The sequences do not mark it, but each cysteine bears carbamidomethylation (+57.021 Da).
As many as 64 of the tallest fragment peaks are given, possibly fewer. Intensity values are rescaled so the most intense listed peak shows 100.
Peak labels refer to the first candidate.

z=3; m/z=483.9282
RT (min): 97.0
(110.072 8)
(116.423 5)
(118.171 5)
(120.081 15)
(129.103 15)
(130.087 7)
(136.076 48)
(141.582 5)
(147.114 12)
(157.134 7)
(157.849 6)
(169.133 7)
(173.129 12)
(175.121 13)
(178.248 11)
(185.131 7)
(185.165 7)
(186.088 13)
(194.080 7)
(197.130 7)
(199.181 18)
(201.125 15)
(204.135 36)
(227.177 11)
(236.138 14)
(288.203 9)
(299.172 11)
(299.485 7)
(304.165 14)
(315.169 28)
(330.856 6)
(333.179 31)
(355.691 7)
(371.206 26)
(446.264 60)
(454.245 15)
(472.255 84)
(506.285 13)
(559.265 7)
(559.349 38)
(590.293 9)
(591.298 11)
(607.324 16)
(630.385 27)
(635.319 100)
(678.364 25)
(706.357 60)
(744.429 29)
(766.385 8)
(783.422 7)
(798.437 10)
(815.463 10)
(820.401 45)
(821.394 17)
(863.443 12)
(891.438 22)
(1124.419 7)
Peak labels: 147.114 = y(1); 204.135 = y(2); 333.179 = y(3); 446.264 = y(4); 559.349 = y(5); 630.385 = y(6); 744.429 = y(7); 815.463 = y(8); 371.206 = b(3); 472.255 = b(4); 635.319 = b(5); 706.357 = b(6); 820.401 = b(7); 891.438 = b(8); 129.103 = y(1)-H2O; 130.087 = y(1)-NH3; 315.169 = y(3)-H2O; 798.437 = y(8)-NH3; 120.081 = b(2)-NH3^2+; 454.245 = b(4)-H2O; 607.324 = a(5); 678.364 = a(6); 863.443 = a(8); 157.134 = int(AL-CO); 185.131 = int(AL); 186.088 = int(AN); 199.181 = int(LL-CO); 227.177 = int(LL); 299.172 = int(NAL); 136.076 = imm(Y)
Rank 1: RVDTYANALLEGK (99%)
Formula: C63H104N18O21
Error: +0.3 ppm
Explained intensity: 77%
Bonds covered: 10 of 12
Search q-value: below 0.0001
Protein: KASH (Klarsicht/ANC-1/Syne Homology) Domain Protein (kdp-1, Q95PZ1)
Position in protein: 82-94
Organism: Caenorhabditis elegans
Observed mass: 1448.763 Da
Residues the ladder does not order: R1-D3

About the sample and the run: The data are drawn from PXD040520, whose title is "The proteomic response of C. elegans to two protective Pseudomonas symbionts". Material from Caenorhabditis elegans was analysed. Sample details: material: whole body; genotype: wild type; treatment: Pseudomonas lurida MYb11; time: 12 h post L4 (young adult); medium: peptone-free medium plates. The digesting enzyme was trypsin. Spectra from Orbitrap Fusion Lumos, fragmentation method HCD.